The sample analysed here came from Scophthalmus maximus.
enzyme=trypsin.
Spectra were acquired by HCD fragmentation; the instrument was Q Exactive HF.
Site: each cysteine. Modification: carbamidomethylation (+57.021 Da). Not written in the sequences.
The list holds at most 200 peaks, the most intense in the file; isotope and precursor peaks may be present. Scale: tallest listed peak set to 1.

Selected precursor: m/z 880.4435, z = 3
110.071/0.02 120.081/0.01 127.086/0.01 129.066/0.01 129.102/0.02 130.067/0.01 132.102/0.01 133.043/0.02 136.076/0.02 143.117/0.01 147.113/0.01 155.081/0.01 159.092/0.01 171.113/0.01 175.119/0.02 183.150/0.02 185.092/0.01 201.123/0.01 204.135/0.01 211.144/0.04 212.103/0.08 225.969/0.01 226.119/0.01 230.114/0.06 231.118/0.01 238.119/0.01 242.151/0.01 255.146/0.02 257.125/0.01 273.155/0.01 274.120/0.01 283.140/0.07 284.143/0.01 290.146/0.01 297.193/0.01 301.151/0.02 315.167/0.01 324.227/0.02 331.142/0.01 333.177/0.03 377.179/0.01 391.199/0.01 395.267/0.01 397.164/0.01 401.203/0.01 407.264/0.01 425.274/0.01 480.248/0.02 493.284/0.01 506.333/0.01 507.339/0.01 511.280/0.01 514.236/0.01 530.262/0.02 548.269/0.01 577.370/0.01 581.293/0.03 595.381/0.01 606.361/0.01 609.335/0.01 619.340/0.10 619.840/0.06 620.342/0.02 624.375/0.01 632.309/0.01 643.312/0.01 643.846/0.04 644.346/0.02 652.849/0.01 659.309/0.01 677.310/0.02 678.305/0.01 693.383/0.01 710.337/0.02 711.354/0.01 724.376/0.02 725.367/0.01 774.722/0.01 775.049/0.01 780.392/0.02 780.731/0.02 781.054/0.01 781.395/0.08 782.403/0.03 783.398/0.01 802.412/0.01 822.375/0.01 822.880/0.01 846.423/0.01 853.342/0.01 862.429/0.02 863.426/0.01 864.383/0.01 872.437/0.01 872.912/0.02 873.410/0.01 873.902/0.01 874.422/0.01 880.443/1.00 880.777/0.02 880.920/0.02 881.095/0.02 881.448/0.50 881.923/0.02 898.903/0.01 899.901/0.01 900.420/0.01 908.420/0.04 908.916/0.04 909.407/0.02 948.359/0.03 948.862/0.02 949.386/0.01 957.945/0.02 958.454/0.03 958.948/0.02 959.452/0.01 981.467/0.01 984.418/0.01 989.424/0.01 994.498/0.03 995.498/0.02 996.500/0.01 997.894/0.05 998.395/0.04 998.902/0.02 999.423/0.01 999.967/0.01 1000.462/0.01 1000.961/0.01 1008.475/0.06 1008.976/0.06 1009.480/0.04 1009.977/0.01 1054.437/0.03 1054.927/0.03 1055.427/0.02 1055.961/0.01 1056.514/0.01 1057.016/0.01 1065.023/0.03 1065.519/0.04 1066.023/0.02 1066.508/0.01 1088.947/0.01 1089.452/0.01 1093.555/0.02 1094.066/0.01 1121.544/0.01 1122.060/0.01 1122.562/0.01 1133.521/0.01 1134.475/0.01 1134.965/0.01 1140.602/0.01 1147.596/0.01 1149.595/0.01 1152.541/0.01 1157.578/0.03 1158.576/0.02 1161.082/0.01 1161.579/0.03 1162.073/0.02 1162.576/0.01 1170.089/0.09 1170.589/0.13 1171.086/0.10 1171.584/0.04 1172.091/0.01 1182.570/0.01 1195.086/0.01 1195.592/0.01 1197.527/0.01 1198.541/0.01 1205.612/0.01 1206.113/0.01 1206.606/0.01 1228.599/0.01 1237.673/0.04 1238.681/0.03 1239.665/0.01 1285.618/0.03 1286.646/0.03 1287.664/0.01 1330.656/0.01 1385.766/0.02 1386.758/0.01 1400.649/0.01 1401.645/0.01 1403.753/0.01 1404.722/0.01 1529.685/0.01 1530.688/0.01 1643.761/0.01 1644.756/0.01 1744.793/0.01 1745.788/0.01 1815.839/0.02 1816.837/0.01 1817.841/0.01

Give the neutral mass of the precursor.
Take the m/z, subtract 1.00728, multiply what remains by 3, and you get 2638.309 Da.

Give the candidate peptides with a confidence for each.
1. GATAPLITVATNEN[+0.9840]GAYNVGPLHSDR (98%)

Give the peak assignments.
880.443: prec^3, 1170.589: y22^2 M+1, 1171.086: y22^2 M+2, 1170.089: y22^2, 212.103: b3-H2O, 781.395: y7, 283.140: b4-H2O, 1008.976: y19^2 M+1, 230.114: b3, 1008.475: y19^2, 908.916: y17^2 M+1, 908.420: y17^2, 1065.519: y20^2 M+1, 1171.584: y22^2 M+3, 1009.480: y19^2 M+2, 211.144: int PL, 1285.618: y12, 1065.023: y20^2, 958.454: y18^2 M+1, 782.403: y7 M+1, 1161.579: y22-NH3^2, 1157.578: y10, 994.498: y9, 1066.023: y20^2 M+2, 175.119: y1, 724.376: y6, 183.150: int PL-CO, 136.076: immonium Y, 880.777: prec^3 M+1, 957.945: y18^2, 324.227: int PLI, 1162.073: y22-NH3^2 M+1, 1815.839: y17, 110.071: immonium H, 995.498: y9 M+1, 958.948: y18^2 M+2, 872.912: y16^2, 301.151: b4, 1158.576: y10 M+1, 1000.462: y19-NH3^2 M+1, 1744.793: y16, 873.410: y16^2 M+1, 155.081: int GP, 999.967: y19-NH3^2, 514.236: y4, 425.274: int PLIT, 377.179: y3, 1009.977: y19^2 M+3, 1400.649: y13, 1816.837: y17 M+1, 1162.576: y22-NH3^2 M+2, 1121.544: y21^2, 129.066: b2, 1206.113: y23^2 M+1, 1056.514: y20-NH3^2, 284.143: b4-H2O M+1, 1643.761: y15, 822.880: y15^2 M+1, 1745.788: y16 M+1, 1239.665: b13, 643.312: y12^2, 1206.606: y23^2 M+2, 606.361: b7-H2O, 273.155: a4, 595.381: int PLITVA, 1529.685: y14, 864.383: y16-NH3^2, 1644.756: y15 M+1, 1161.082: y22-H2O^2, 1401.645: y13 M+1, 171.113: int VA, 822.375: y15^2, 624.375: b7, 1205.612: y23^2, 143.117: int VA-CO, 959.452: y18^2 M+3, 1057.016: y20-NH3^2 M+1, 290.146: y2, 391.199: y7^2, 996.500: y9 M+2, 899.901: y17-NH3^2, 493.284: b6-H2O, 127.086: int GP-CO, 1000.961: y19-NH3^2 M+2, 231.118: b3 M+1, 1817.841: y17 M+2, 511.280: b6, 1228.599: y11, 1530.688: y14 M+1, 201.123: int TV, 395.267: int APLI

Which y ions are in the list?
y1, y2, y3, y4, y6, y7, y9, y10, y11, y12, y13, y14, y15, y16, y17, y18, y19, y20, y21, y22 and y23.

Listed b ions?
b2, b3, b4, b6, b7 and b13.